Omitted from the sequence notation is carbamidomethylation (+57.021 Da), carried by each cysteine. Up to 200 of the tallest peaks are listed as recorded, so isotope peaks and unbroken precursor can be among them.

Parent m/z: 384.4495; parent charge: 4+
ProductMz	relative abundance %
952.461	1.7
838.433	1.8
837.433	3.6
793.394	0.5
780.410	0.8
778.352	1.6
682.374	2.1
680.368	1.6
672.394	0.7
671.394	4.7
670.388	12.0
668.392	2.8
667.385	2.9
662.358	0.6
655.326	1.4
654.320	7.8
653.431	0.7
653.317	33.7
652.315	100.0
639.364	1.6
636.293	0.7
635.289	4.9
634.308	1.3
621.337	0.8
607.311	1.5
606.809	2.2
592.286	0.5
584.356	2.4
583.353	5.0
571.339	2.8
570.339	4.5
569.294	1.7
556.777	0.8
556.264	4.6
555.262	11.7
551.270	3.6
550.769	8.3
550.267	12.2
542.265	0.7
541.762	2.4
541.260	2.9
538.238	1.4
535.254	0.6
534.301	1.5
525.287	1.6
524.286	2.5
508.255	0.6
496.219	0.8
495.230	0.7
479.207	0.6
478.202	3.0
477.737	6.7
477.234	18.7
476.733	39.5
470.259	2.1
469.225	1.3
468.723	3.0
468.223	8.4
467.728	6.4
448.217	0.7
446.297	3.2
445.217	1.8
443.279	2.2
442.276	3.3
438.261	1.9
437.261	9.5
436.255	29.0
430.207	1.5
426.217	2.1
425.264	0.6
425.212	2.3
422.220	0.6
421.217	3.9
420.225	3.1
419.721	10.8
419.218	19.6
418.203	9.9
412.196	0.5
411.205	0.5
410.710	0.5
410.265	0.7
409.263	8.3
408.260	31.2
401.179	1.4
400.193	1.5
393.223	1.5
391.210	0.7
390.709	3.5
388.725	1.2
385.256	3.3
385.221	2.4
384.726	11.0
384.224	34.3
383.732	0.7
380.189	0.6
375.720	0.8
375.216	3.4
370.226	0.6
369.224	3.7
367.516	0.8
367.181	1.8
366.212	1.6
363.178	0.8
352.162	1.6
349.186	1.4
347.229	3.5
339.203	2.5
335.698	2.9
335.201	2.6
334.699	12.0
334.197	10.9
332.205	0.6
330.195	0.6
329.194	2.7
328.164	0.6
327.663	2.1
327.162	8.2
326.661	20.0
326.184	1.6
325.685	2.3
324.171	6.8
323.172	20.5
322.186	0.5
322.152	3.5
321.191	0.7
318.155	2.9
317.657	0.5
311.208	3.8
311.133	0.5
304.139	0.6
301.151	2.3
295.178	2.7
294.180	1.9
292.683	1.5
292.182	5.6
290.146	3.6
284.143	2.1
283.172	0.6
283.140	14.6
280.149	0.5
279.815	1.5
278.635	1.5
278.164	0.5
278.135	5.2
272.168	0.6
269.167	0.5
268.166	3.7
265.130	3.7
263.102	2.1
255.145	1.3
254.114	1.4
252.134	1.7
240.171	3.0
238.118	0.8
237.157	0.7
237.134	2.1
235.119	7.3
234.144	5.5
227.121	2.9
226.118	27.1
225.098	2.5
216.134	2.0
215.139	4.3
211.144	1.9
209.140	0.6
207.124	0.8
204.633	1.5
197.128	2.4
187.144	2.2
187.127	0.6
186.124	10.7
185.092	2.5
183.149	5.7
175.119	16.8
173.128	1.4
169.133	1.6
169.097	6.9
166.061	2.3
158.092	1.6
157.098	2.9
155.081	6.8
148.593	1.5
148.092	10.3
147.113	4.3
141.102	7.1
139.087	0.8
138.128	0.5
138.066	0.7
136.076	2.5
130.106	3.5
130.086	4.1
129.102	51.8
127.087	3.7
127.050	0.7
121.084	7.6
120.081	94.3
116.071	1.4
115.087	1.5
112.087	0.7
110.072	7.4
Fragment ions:
* 175.119 = y1
* 290.146 = y2
* 418.203 = y3
* 555.262 = y4
* 278.135 = y4^2
* 652.315 = y5
* 326.661 = y5^2
* 780.410 = y6
* 390.709 = y6^2
* 837.433 = y7
* 419.218 = y7^2
* 279.815 = y7^3
* 952.461 = y8
* 476.733 = y8^2
* 318.155 = y8^3
* 550.267 = y9^2
* 367.181 = y9^3
* 606.809 = y10^2
* 169.097 = b2
* 226.118 = b3
* 323.172 = b4
* 436.255 = b5
* 158.092 = y1-NH3
* 400.193 = y3-H2O
* 401.179 = y3-NH3
* 538.238 = y4-NH3
* 634.308 = y5-H2O
* 635.289 = y5-NH3
* 317.657 = y5-H2O^2
* 410.710 = y7-NH3^2
* 467.728 = y8-H2O^2
* 468.223 = y8-NH3^2
* 541.260 = y9-H2O^2
* 141.102 = a2
* 295.178 = a4
* 408.260 = a5
* 380.189 = parent-NH3^4
* 127.087 = int GP-CO
* 155.081 = int GP
* 183.149 = int PL-CO
* 186.124 = int GK
* 207.124 = int PH-CO
* 211.144 = int PL
* 235.119 = int PH
* 263.102 = int FN(+0.98)
* 268.166 = int GPL
* 301.151 = int N(+0.98)GK
* 339.203 = int AGPL
* 363.178 = int PHQ
* 448.217 = int FN(+0.98)GK
* 478.202 = int PHQD
* 110.072 = immonium H
* 112.087 = immonium R-NH3
* 120.081 = immonium F
* 121.084 = immonium F M+1
* 187.127 = int GK M+1
* 227.121 = b3 M+1
* 269.167 = int GPL M+1
* 278.635 = y4^2 M+1
* 280.149 = y7^3 M+1
* 327.162 = y5^2 M+1
* 327.663 = y5^2 M+2
* 328.164 = y5^2 M+3
* 367.516 = y9^3 M+1
* 391.210 = y6^2 M+1
* 409.263 = a5 M+1
* 410.265 = a5 M+2
* 419.721 = y7^2 M+1
* 420.225 = y7^2 M+2
* 437.261 = b5 M+1
* 438.261 = b5 M+2
* 468.723 = y8-NH3^2 M+1
* 469.225 = y8-NH3^2 M+2
* 477.234 = y8^2 M+1
* 477.737 = y8^2 M+2
* 479.207 = int PHQD M+1
* 541.762 = y9-H2O^2 M+1
* 542.265 = y9-H2O^2 M+2
* 550.769 = y9^2 M+1
* 551.270 = y9^2 M+2
* 556.264 = y4 M+1
* 607.311 = y10^2 M+1
* 636.293 = y5-NH3 M+1
* 653.317 = y5 M+1
* 654.320 = y5 M+2
* 655.326 = y5 M+3
* 838.433 = y7 M+1
Sequences that fit:
#1 PAGPLFN(+0.98)GKPHQDR, almost certain, 99%
PTMs: deamidation on N7
Molecular formula: C68H103N21O20
Monoisotopic mass: 1533.7688 Da
Error: +0.0 ppm
Explained intensity: 67%
Source protein: Lipase member H (LIPH, Q8WWY8)
Observed mass: 1533.769 Da
Stretches of unproven order: P1-A2

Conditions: The sample comes from Homo sapiens. Fragmentation was carried out by HCD.